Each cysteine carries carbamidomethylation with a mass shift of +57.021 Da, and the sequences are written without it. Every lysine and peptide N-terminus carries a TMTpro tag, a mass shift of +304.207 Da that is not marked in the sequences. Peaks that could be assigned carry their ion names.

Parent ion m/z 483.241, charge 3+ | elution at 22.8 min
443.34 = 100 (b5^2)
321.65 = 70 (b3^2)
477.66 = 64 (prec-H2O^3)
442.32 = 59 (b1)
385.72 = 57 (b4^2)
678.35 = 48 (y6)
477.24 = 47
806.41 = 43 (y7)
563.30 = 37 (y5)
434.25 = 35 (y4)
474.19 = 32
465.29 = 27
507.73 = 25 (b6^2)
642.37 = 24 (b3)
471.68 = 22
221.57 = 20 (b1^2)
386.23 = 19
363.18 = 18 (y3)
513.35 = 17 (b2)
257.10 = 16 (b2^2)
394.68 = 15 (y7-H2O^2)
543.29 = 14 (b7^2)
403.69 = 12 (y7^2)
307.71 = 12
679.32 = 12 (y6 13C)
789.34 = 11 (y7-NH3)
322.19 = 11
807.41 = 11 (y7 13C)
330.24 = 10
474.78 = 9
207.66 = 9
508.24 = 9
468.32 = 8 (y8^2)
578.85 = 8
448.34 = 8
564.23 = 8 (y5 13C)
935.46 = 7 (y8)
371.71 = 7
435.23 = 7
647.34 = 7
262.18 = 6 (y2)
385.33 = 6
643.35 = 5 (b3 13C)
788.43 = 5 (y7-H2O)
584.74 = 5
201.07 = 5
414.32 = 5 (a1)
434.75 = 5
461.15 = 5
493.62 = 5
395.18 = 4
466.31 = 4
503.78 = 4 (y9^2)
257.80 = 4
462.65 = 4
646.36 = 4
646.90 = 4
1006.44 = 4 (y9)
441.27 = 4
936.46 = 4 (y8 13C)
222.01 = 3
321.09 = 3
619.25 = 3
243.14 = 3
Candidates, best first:
1. HAEQDEATSR (99%)
Modifications: only the fixed ones; Molecular formula: C52[13C]7H95N17[15N]2O23; Theoretical neutral mass: 1446.7024 Da; Bond coverage: 8 of 9; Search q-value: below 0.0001; Protein match: O-methyltransferase (KY5_7513c, A0A291QLE1); Location: 22-31; Neutral mass: 1446.701 Da; Stretches of unproven order: S9-R10

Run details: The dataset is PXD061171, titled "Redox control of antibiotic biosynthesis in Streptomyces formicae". Sample source (organism): Streptomyces formicae. Conditions of this sample: material: whole-cell biomass; medium: SFM agar; time: 5 days growth. The digest was prepared with trypsin. The instrument was Orbitrap Eclipse, and the fragmentation method was CID. Fragment tolerance: 0.5 m/z.